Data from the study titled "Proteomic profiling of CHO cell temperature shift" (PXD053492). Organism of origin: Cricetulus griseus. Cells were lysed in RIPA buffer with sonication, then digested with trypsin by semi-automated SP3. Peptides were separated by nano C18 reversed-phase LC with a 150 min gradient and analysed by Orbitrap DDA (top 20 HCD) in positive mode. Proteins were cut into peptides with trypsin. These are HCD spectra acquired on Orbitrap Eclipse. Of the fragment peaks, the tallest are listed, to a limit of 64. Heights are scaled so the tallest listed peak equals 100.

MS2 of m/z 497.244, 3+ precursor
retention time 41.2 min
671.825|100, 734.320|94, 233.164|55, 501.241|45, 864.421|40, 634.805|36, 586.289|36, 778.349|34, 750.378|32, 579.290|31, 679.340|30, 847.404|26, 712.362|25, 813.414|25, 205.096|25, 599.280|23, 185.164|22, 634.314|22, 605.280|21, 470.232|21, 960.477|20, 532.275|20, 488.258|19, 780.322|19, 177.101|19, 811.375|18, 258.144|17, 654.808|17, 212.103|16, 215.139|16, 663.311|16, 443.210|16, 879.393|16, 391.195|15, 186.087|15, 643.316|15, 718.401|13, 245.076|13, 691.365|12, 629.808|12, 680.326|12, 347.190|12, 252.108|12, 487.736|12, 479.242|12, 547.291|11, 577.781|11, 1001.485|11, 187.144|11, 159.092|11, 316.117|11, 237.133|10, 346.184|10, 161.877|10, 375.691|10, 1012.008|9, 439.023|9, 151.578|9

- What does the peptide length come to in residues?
  14 amino acid residues.

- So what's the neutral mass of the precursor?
  Computed: 1488.710 Da. Method: (m/z − 1.00728) × 3.

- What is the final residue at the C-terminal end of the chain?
  Lysine (K)

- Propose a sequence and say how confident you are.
  - FGQGVHNAFGQAEK: high

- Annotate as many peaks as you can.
  347.190 -> y3; 532.275 -> y5; 679.340 -> y6; 750.378 -> y7; 375.691 -> y7++; 864.421 -> y8; 1001.485 -> y9; 501.241 -> y9++; 579.290 -> y11++; 643.316 -> y12++; 671.825 -> y13++; 205.096 -> b2; 811.375 -> b8; 258.144 -> y2-H2O; 847.404 -> y8-NH3; 634.314 -> y12-H2O++; 634.805 -> y12-NH3++; 599.280 -> b12-NH3++; 663.311 -> b13-H2O++; 177.101 -> a2; 186.087 -> GQ internal; 237.133 -> VH internal; 252.108 -> HN internal

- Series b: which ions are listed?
  b2 and b8.

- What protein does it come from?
  Suprabasin (I79_012808, G3HPT8), residues 303 to 316; number of other genes with the same peptide: 1.

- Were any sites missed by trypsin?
  There are none.

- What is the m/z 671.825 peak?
  m/z: 671.825 | Ion: y13++ | Description: the last 13 residues (GQGVHNAFGQAEK), charge 2+